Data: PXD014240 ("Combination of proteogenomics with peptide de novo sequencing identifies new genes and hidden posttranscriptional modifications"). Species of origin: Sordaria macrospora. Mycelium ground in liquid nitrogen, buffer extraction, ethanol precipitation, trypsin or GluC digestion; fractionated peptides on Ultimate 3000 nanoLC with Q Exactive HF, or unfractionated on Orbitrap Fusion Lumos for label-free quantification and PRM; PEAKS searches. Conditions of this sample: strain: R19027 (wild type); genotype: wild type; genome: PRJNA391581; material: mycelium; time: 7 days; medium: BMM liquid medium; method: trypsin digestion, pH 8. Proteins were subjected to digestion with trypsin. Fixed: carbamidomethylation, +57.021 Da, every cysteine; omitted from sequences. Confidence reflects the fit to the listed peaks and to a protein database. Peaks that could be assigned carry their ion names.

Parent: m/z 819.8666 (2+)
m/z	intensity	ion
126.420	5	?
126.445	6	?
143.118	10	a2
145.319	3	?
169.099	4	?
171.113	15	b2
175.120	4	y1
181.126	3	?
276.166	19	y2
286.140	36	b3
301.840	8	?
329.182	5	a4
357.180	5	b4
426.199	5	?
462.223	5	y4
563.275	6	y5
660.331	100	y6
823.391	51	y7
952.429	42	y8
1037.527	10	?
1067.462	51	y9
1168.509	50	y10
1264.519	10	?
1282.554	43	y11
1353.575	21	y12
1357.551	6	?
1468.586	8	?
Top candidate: VADANTDEYPTGETR
Certainty: 99%
Elemental formula: C67H103N19O29
Backbone bonds with an ion: 12 of 14
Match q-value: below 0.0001
Source protein: beta-glucosidase (SMACR_06603, A0A8S8ZXL1)
Precursor neutral mass: 1637.719 Da
Order not fixed by the main ion series: V1-A2, G12-E13